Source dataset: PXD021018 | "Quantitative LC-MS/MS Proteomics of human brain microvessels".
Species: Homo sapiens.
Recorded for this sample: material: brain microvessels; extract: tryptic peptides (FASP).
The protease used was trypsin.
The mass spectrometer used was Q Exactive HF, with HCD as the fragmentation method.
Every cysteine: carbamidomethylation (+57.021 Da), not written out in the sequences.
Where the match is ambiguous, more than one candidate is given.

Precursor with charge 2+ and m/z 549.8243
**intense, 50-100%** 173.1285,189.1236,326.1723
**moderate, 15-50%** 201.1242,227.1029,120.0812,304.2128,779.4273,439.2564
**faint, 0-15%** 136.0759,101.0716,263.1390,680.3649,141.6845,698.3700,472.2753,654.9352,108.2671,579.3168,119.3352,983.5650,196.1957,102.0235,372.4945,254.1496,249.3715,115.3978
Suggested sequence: TVLGTPEVLLG
Match confidence: 0.85
Alternative assignments: none
Chemical formula: C50H87N11O16
Calculated mass: 1097.6332 Da
Backbone bonds with an ion: 4 of 10
Source protein: Trifunctional enzyme subunit alpha, mitochondrial (HADHA, P40939)
Protein positions: 167-177
Observed mass: 1097.634 Da
Residues whose order the peaks leave open: T1-V2, L3-T5, P6-E7, V8-L9, L10-G11
Assignments:
173.1285: a2
189.1236: y2
326.1723: internal-PEV
201.1242: b2
227.1029: internal-PE
779.4273: b8-H2O
439.2564: internal-PEVL
680.3649: b7-H2O
698.3700: b7
472.2753: b5